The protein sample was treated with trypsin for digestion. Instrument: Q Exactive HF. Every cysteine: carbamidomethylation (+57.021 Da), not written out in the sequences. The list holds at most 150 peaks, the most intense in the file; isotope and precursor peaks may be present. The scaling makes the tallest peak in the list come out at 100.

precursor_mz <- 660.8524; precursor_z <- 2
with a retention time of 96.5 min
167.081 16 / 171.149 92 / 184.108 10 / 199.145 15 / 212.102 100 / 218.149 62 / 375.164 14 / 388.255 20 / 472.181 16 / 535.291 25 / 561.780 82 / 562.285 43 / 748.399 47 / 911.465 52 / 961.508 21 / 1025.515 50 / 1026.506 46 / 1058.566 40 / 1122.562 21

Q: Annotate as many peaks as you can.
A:
  218.149 y2
  388.255 y4
  535.291 y5
  748.399 y7
  911.465 y8
  1025.515 y9
  1122.562 y10
  561.780 y10^2+
  199.145 b2
  961.508 y9-CH4SO
  1058.566 y10-CH4SO
  171.149 a2
  184.108 internal-PN-CO
  212.102 internal-PN
  375.164 internal-PNY
  562.285 y10^2+ isotope

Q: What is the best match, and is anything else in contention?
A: VVPNYNVM[+15.9949]GIAK (confidence 99%)